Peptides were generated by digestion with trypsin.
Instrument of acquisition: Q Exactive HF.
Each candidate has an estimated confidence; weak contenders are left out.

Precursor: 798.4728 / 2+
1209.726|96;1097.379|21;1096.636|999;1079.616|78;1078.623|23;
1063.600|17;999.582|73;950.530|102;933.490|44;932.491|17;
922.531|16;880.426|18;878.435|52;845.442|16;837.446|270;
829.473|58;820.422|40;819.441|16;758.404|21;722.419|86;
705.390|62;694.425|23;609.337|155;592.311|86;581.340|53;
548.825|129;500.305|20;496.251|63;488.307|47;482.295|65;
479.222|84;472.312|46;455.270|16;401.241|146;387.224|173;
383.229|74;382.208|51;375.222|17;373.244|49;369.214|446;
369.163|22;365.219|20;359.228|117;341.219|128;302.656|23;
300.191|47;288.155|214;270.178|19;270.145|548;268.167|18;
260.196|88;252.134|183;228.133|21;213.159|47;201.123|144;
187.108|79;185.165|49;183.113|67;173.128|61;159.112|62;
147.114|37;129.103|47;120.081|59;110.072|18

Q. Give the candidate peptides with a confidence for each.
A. VTSVIPGLNNIIDIK
P(correct): 99%
Competing matches: -

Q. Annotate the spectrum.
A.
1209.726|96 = y11;1097.379|21 = n/a;1096.636|999 = y10;1079.616|78 = y10-NH3;1078.623|23 = y10-H2O;
1063.600|17 = n/a;999.582|73 = y9;950.530|102 = n/a;933.490|44 = n/a;932.491|17 = n/a;
922.531|16 = n/a;880.426|18 = n/a;878.435|52 = n/a;845.442|16 = n/a;837.446|270 = n/a;
829.473|58 = y7;820.422|40 = n/a;819.441|16 = n/a;758.404|21 = n/a;722.419|86 = n/a;
705.390|62 = n/a;694.425|23 = n/a;609.337|155 = int. PGLNNI;592.311|86 = n/a;581.340|53 = n/a;
548.825|129 = y10 2+;500.305|20 = b5;496.251|63 = int. PGLNN;488.307|47 = y4;482.295|65 = b5-H2O;
479.222|84 = n/a;472.312|46 = a5;455.270|16 = n/a;401.241|146 = int. TSVI;387.224|173 = b4;
383.229|74 = n/a;382.208|51 = int. PGLN;375.222|17 = y3;373.244|49 = n/a;369.214|446 = b4-H2O;
369.163|22 = n/a;365.219|20 = n/a;359.228|117 = a4;341.219|128 = int. NII;302.656|23 = n/a;
300.191|47 = int. SVI;288.155|214 = b3;270.178|19 = n/a;270.145|548 = b3-H2O;268.167|18 = int. IPG;
260.196|88 = y2;252.134|183 = n/a;228.133|21 = int. LN;213.159|47 = int. VI;201.123|144 = b2;
187.108|79 = int. SV;185.165|49 = int. VI-CO;183.113|67 = b2-H2O;173.128|61 = a2;159.112|62 = int. SV-CO;
147.114|37 = y1;129.103|47 = y1-H2O;120.081|59 = n/a;110.072|18 = n/a